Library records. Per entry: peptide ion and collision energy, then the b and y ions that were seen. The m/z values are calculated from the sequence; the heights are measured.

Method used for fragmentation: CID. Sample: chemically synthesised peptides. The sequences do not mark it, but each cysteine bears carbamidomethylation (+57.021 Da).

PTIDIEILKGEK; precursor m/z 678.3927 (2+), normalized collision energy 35
199.11; 70 b2
276.16; 20 y2
312.19; 50 b3
333.18; 340 y3
344.22; 20 y6(2+)
427.22; 650 b4
461.27; 260 y4
465.29; 70 y8(2+)
512.31; 110 b9(2+)
522.80; 160 y9(2+)
540.30; 180 b5
574.36; 280 y5
579.34; 650 y10(2+)
605.34; 90 b11(2+)
629.87; 420 y11(2+)
669.35; 1000 b6
687.44; 280 y6
782.43; 180 b7
816.48; 790 y7
895.51; 190 b8
929.57; 670 y8
1023.61; 100 b9
1044.59; 680 y9
1080.63; 40 b10
1157.68; 500 y10
1209.67; 220 b11
1258.73; 170 y11

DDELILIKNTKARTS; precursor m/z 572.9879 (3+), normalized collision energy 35
231.06; 90 b2
332.19; 40 y6(2+)
360.10; 180 b3
389.21; 70 y7(2+)
434.24; 40 y4
453.26; 200 y8(2+)
473.19; 150 b4
509.80; 260 y9(2+)
562.33; 120 y5
566.35; 270 y10(2+)
586.27; 30 b5
622.89; 1000 y11(2+)
642.36; 10 b11(2+)
663.38; 30 y6
677.88; 10 b12(2+)
679.43; 650 y12(2+)
699.36; 60 b6
743.95; 460 y13(2+)
777.42; 60 y7
801.46; 40 y14(2+)
806.46; 50 b14(2+)
812.44; 30 b7
905.52; 20 y8

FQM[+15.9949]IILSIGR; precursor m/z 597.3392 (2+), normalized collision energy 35
232.14; 150 y2
276.13; 450 b2
345.22; 140 y3
423.17; 320 b3
432.26; 720 y4
459.78; 60 y8(2+)
523.80; 100 y9(2+)
536.25; 350 b4
545.34; 760 y5
649.34; 290 b5
658.42; 680 y6
762.42; 300 b6
771.51; 540 y7
849.45; 70 b7
918.54; 1000 y8
962.54; 30 b8
1019.56; 10 b9

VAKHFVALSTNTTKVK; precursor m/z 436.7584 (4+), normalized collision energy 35
147.11; 20 y1
171.11; 30 b2
230.81; 10 y6(3+)
246.18; 20 y2
288.69; 20 y5(2+)
292.17; 40 b5(2+)
299.21; 10 b3
331.20; 30 y9(3+)
341.71; 210 b6(2+)
345.71; 20 y6(2+)
354.88; 160 y10(3+)
374.28; 30 y3
377.22; 70 b7(2+)
387.90; 20 y11(3+)
396.23; 30 y7(2+)
423.90; 170 b12(3+)
439.75; 30 y8(2+)
457.59; 10 b13(3+)
475.32; 110 y4
477.28; 50 b9(2+)
482.61; 30 y13(3+)
496.29; 80 y9(2+)
500.28; 30 b14(3+)
525.31; 140 y14(3+)
527.81; 40 b10(2+)
531.81; 820 y10(2+)
533.31; 30 b15(3+)
548.99; 1000 y15(3+)
576.37; 80 y5
581.35; 80 y11(2+)
583.34; 90 b5
584.83; 100 b11(2+)
654.88; 30 y12(2+)
682.40; 30 b6
685.88; 20 b13(2+)
690.41; 30 y6
723.41; 70 y13(2+)
749.92; 20 b14(2+)
753.44; 10 b7
878.49; 20 y8

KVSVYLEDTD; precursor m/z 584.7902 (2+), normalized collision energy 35
228.17; 40 b2
235.09; 190 y2
315.20; 70 b3
345.71; 40 b6(2+)
350.12; 230 y3
410.23; 40 b7(2+)
414.27; 600 b4
467.75; 110 b8(2+)
479.16; 460 y4
518.27; 1000 b9(2+)
577.33; 430 b5
592.25; 250 y5
690.42; 940 b6
755.31; 700 y6
819.46; 860 b7
854.38; 110 y7
934.49; 380 b8
941.41; 120 y8
1035.54; 280 b9
1040.48; 30 y9

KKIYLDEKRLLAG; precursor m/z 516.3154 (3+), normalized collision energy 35
257.20; 10 b2
329.22; 90 y6(2+)
370.28; 10 b3
381.23; 10 b6(2+)
393.75; 770 y7(2+)
451.26; 40 y8(2+)
507.80; 60 y9(2+)
509.80; 20 b8(2+)
529.35; 30 y5
533.34; 20 b4
589.33; 90 y10(2+)
644.39; 30 b10(2+)
645.87; 360 y11(2+)
646.43; 370 b5
657.44; 40 y6
700.93; 130 b11(2+)
709.92; 1000 y12(2+)
736.45; 30 b12(2+)
761.46; 240 b6
786.48; 20 y7
890.50; 30 b7
901.51; 20 y8